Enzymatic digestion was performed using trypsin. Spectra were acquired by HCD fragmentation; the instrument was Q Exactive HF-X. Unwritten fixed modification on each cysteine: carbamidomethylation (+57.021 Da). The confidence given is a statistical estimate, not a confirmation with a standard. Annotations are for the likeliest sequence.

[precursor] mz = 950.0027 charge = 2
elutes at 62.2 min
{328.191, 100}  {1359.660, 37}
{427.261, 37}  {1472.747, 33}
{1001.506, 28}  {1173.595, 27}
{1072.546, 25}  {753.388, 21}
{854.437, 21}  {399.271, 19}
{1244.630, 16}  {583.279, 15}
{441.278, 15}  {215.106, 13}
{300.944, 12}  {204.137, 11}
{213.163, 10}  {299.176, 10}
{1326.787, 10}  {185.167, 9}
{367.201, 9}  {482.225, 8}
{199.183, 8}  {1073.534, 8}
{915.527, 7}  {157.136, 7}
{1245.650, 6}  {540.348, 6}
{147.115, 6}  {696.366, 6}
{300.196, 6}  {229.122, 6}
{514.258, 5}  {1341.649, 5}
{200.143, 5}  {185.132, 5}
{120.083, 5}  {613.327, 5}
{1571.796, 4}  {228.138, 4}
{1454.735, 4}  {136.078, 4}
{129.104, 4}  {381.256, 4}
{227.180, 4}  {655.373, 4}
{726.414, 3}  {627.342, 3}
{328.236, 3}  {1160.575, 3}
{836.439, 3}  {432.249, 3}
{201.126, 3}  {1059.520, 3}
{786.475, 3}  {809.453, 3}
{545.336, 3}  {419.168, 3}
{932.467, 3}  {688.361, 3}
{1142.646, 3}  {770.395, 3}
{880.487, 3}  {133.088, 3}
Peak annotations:
147.12 → y(1)
204.14 → y(2)
367.20 → y(3)
583.28 → y(5)
696.37 → y(6)
753.39 → y(7)
854.44 → y(8)
1001.51 → y(9)
1072.55 → y(10)
1173.60 → y(11)
1244.63 → y(12)
1359.66 → y(13)
1472.75 → y(14)
215.11 → b(2)
328.19 → b(3)
427.26 → b(4)
540.35 → b(5)
655.37 → b(6)
726.41 → b(7)
129.10 → y(1)-H2O
1341.65 → y(13)-H2O
1454.74 → y(14)-H2O
809.45 → b(8)-H2O
880.49 → b(9)-H2O
300.20 → a(3)
185.17 → int LV-CO
201.13 → int DL-CO
213.16 → int LV
229.12 → int DL
441.28 → int DLVI
120.08 → immonium F
136.08 → immonium Y
Leading candidate: VDLVIDATAFTGLTDYGK [very strong]
Modified residues: none | Chemical formula: C86H135N19O29 | Theoretical neutral mass: 1897.9673 Da | Mass error: +12.4 ppm | Observed mass: 1897.991 Da | Order not fixed by the main ion series: V1-D2, T14-D15